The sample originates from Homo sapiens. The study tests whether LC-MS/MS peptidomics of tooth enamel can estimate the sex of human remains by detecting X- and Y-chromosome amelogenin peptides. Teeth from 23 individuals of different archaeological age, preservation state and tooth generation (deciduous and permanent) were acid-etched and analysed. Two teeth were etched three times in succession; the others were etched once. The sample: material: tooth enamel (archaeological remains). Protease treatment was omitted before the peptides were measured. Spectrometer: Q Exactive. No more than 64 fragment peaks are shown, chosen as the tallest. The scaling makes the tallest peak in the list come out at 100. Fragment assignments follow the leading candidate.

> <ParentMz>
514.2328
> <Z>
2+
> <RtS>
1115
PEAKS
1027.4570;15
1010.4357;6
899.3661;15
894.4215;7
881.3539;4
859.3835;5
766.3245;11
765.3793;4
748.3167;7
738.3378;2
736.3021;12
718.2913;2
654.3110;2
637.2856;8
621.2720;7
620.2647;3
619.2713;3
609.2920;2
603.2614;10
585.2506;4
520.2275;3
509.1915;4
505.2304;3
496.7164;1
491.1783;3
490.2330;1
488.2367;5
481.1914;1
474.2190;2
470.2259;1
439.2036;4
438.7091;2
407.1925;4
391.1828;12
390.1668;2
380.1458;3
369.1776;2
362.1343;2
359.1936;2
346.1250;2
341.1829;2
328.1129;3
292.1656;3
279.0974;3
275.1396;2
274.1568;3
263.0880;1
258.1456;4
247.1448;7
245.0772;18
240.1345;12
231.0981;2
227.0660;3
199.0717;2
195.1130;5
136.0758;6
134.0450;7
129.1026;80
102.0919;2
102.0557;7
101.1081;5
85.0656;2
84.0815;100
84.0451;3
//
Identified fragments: 134.0450 is y1, 263.0880 is y2, 391.1828 is y3, 520.2275 is y4, 621.2720 is y5, 736.3021 is y6, 899.3661 is y7, 292.1656 is b2, 407.1925 is b3, 637.2856 is b5, 765.3793 is b6, 894.4215 is b7, 245.0772 is y2-H2O, 603.2614 is y5-H2O, 718.2913 is y6-H2O, 881.3539 is y7-H2O, 274.1568 is b2-H2O, 275.1396 is b2-NH3, 390.1668 is b3-NH3, 490.2330 is b4-H2O, 619.2713 is b5-H2O, 620.2647 is b5-NH3, 438.7091 is b7-H2O++, 439.2036 is b7-NH3++, 101.1081 is a1, 609.2920 is a5, 505.2304 is p-H2O++, 1027.4570 is p, 328.1129 is internal DTE-H2O, 341.1829 is internal TEK-H2O, 346.1250 is internal DTE, 359.1936 is internal TEK, 362.1343 is internal YDT-H2O, 380.1458 is internal YDT, 474.2190 is internal DTEK, 488.2367 is internal TEKE, 509.1915 is internal YDTE, 84.0451 is immonium E-H2O, 84.0815 is immonium K-NH3, 102.0557 is immonium E, 136.0758 is immonium Y
Plausible peptides:
1. KYDTEKED: near certain
Mods: none; Protein match: Matrix metalloproteinase-20 (MMP20, O60882); Protein's organism: Homo sapiens; Residues the ladder does not order: none